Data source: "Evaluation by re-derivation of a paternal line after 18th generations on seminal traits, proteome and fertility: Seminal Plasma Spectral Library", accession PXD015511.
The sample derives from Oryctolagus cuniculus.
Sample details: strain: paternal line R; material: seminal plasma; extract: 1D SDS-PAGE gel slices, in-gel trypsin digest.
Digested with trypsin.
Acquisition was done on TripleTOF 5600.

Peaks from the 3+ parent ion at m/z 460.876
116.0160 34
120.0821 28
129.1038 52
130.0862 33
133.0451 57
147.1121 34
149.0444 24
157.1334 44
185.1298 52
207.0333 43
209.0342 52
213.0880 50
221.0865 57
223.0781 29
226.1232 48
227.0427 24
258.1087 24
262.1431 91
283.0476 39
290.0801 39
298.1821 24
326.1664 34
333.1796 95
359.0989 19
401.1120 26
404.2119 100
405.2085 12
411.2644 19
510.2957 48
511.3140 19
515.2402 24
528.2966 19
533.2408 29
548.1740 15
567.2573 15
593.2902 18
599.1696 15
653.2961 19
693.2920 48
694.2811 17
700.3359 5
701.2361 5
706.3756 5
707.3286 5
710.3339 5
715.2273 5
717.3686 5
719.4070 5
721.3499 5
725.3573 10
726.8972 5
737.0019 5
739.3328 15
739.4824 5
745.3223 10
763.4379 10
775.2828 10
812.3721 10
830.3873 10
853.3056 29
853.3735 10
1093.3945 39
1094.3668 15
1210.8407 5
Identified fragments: 147.1121 -> y1 +K | 262.1431 -> y2 +D | 333.1796 -> y3 +A | 404.2119 -> y4 +A | 693.2920 -> y6 +C(+57.02)E | 853.3056 -> y7 +C(+57.02) | 185.1298 -> b2 +AI | 528.2966 -> b5 +LTE | 129.1038 -> y1-H2O | 130.0862 -> y1-NH3 | 515.2402 -> y5-H2O | 510.2957 -> b5-H2O | 157.1334 -> a2 | 258.1087 -> internal-AAD
Top candidate: AILTEC(+57.02)C(+57.02)EAADK (prob. 0.99)
Molecular formula: C55H93N15O22S2; Intensity explained: 41%; Cleavages seen: 7 of 11; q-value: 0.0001; Source protein: Albumin (ALB, P49065); Location: 187-198; Taxon: Oryctolagus cuniculus